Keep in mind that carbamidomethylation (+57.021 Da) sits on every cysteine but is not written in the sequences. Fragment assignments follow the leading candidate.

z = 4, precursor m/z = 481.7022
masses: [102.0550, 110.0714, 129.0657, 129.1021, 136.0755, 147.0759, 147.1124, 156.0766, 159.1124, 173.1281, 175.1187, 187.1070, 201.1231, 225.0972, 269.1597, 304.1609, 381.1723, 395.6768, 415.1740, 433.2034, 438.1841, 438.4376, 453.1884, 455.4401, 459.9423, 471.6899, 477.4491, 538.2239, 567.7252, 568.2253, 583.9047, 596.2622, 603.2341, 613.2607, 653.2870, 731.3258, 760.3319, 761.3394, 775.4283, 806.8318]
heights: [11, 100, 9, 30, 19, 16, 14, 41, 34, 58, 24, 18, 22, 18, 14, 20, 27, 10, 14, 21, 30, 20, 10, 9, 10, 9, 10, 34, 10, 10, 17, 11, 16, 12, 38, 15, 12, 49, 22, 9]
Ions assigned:
ion	m/z
Imm-E	102.0550
Imm-H	110.0714
Imm-Y	136.0755
a2+	147.0759
y1+	175.1187
int SH	225.0972
y2+	304.1609
y6++	395.6768
y3+	433.2034
y14++++	438.1841
y14++++ 13C	438.4376
y7++	453.1884
y15++++	459.9423
precursor-NH3++++	477.4491
y13+++	538.2239
b10++	567.7252
b10++ 13C	568.2253
y4+	596.2622
y5+	653.2870
y13++	806.8318
Call: SSHSADRYDDHGYEER - near certain
PTMs: none | Calculated monoisotopic mass: 1922.7779 Da | Precursor error: +0.9 ppm | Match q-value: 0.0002 | Species: Marchantia polymorpha

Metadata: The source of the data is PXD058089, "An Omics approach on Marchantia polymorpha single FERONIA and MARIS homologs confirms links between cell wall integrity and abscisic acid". The specimen is from Marchantia polymorpha. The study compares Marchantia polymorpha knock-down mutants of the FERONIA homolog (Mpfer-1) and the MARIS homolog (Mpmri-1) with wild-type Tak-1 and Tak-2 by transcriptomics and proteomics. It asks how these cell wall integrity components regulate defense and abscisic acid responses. Sample conditions: run type: fraction series; material: thallus with rhizoids; pooled conditions: Tak-1, Tak-2, Mpfer-1, Mpmri-1; extract: strong cation exchange fractionation; fraction: SCX fraction 8. Peptides were generated by digestion with trypsin. MS2 spectra: HCD, acquired on Q Exactive Plus.